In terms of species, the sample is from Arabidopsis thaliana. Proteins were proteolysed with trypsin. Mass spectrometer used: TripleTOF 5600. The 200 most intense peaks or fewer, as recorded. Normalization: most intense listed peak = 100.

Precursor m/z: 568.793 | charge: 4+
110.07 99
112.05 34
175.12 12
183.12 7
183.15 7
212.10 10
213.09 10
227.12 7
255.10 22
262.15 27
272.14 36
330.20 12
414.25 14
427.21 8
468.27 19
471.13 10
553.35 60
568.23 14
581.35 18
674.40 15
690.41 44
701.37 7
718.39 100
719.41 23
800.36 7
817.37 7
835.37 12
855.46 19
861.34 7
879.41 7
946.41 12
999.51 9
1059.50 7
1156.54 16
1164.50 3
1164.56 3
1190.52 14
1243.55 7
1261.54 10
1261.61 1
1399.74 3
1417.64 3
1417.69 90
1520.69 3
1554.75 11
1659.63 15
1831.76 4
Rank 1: RDVPIHHPLSELSDREESR
Match probability: 90%
Share of listed intensity explained: 65%
Bond coverage: 7 of 18
Measured neutral mass: 2271.143 Da
Order not shown by the fragments: R1-D2, V3-P4, P8-E17
Ion assignments: imm H (110.07) | y(1) (175.12) | b(2)-NH3 (255.10) | y(2) (262.15) | b(2) (272.14) | b(4) (468.27) | a(5) (553.35) | b(5) (581.35) | a(6) (690.41) | b(6)-NH3 (701.37) | b(6) (718.39) | b(7) (855.46) | y(10)-NH3 (1190.52) | y(12) (1417.69) | y(13) (1554.75)